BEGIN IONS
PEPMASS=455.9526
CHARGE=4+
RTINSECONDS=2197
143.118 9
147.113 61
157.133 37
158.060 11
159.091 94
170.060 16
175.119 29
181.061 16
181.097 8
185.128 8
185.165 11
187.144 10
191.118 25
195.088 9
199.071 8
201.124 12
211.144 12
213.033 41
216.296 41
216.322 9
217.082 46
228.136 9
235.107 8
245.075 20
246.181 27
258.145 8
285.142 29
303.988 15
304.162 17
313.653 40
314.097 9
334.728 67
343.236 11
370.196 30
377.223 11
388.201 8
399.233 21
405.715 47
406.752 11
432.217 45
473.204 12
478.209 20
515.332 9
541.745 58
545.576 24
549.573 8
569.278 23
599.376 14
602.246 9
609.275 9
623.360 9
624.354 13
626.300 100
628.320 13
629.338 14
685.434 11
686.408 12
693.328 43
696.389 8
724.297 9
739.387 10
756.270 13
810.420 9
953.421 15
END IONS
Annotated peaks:
- y1 +R, 175.119
- y2 +E, 304.162
- y3 +Q, 432.217
- y4 +H, 569.278
- y4²⁺, 285.142
- y5 +G, 626.300
- y5²⁺, 313.653
- y6 +I, 739.387
- y6²⁺, 370.196
- y7 +A, 810.420
- y7²⁺, 405.715
- b2 +DE, 245.075
- y5-NH3, 609.275
- y9-NH3²⁺, 541.745
- a2, 217.082
- internal AI-CO, 157.133
- internal AI, 185.128
- internal GH, 195.088
- imm. W, 159.091
Suggested sequence: DECM(ox)VKWCAIGHQER
Match confidence: 85%
Other possibilities: DECMVKW(ox)CAIGHQER (10%)
These differ only in where the modification sits.
Modifications: oxidation on M4
Chemical formula: C75H117N23O24S3
Cleavages seen: 8 of 14
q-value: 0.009
Species: Bos taurus

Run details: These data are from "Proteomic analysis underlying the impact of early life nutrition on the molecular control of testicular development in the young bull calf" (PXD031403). Sample origin: Bos taurus. Sample conditions: material: testes parenchyma. Protease: trypsin. MS2 spectra: HCD, acquired on Q Exactive.